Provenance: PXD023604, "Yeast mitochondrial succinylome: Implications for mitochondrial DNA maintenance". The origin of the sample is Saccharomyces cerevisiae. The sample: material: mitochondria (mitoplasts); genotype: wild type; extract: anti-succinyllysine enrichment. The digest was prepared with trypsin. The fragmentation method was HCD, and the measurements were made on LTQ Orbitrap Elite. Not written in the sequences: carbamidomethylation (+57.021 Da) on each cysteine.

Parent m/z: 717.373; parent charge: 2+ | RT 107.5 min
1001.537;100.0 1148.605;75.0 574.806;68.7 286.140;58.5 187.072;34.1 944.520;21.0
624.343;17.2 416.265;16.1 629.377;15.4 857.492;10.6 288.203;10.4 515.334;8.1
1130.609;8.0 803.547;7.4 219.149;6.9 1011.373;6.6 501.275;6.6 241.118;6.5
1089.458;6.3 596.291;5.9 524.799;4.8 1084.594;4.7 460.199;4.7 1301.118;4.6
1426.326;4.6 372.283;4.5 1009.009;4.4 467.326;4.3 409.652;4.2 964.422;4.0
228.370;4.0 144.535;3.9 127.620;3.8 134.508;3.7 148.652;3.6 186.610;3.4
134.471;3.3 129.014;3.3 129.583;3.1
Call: DAVFGSK(succ)NVQLR
Match confidence: near certain, 99%
Share of listed intensity explained: 79%
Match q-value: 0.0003
Taxon: Saccharomyces cerevisiae
Measured neutral mass: 1432.731 Da
Residues whose order the peaks leave open: D1-A2, L11-R12
Explained peaks:
- b2, 187.072
- b3, 286.140
- y2, 288.203
- y3, 416.265
- y8++, 501.275
- y4, 515.334
- y9++, 574.806
- y10++, 624.343
- y5, 629.377
- y6, 857.492
- y7, 944.520
- y8, 1001.537
- y9-H2O, 1130.609
- y9, 1148.605